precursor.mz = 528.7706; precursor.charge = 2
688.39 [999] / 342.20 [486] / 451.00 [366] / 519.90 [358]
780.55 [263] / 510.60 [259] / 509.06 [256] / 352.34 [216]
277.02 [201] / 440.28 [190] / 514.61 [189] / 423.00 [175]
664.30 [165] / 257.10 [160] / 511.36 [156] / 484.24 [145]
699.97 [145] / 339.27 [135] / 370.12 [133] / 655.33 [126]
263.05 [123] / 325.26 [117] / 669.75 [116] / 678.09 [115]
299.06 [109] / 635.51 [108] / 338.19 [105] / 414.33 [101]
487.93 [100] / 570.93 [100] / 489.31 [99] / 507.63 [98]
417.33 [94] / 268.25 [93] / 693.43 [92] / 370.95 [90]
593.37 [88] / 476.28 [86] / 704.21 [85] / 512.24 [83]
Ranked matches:
#1 M[Oxidation]ESALDQLK[Label:13C(6)] [very weak, 30%]
Precursor neutral mass: 1055.527 Da
Ions assigned:
277.02: b2
509.06: y4
519.90: precursor-H2O²⁺
693.43: y6
780.55: y7

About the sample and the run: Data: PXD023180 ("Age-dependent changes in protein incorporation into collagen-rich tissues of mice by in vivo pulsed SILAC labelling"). Species of origin: Mus musculus. Conditions of this sample: treatment: pulsed SILAC heavy lysine diet. Digestion protease: trypsin. These are CID spectra. Expect fragment mass errors of up to 0.5 m/z.